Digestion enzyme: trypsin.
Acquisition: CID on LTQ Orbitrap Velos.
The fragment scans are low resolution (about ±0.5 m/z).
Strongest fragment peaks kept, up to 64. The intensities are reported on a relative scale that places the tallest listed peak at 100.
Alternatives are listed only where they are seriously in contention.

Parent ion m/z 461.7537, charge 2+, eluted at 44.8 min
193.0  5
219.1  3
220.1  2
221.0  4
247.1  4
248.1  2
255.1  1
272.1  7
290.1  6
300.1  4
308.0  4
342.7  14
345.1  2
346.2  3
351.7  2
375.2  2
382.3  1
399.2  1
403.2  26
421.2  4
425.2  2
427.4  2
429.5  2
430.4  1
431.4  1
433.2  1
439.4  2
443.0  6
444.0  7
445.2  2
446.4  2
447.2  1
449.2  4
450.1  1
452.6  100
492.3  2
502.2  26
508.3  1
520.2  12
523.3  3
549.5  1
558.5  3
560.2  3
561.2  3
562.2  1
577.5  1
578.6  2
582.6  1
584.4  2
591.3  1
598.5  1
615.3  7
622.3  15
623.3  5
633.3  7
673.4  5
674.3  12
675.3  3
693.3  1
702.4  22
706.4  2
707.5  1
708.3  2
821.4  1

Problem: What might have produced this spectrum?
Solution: GYSLVLDR (near certain)

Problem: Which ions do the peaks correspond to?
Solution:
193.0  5 a(2)
219.1  3 ?
220.1  2 ?
221.0  4 b(2)
247.1  4 ?
248.1  2 ?
255.1  1 ?
272.1  7 y(2)-H2O
290.1  6 ?
300.1  4 ?
308.0  4 b(3)
342.7  14 y(6)-H2O²⁺
345.1  2 ?
346.2  3 ?
351.7  2 y(6)²⁺
375.2  2 ?
382.3  1 ?
399.2  1 ?
403.2  26 y(3)
421.2  4 b(4)
425.2  2 ?
427.4  2 ?
429.5  2 ?
430.4  1 ?
431.4  1 ?
433.2  1 ?
439.4  2 ?
443.0  6 ?
444.0  7 ?
445.2  2 ?
446.4  2 ?
447.2  1 ?
449.2  4 ?
450.1  1 ?
452.6  100 precursor-H2O²⁺
492.3  2 a(5)
502.2  26 y(4)
508.3  1 ?
520.2  12 b(5)
523.3  3 ?
549.5  1 ?
558.5  3 ?
560.2  3 ?
561.2  3 ?
562.2  1 ?
577.5  1 ?
578.6  2 ?
582.6  1 ?
584.4  2 ?
591.3  1 ?
598.5  1 ?
615.3  7 ?
622.3  15 ?
623.3  5 ?
633.3  7 b(6)
673.4  5 ?
674.3  12 ?
675.3  3 ?
693.3  1 ?
702.4  22 y(6)
706.4  2 ?
707.5  1 ?
708.3  2 ?
821.4  1 ?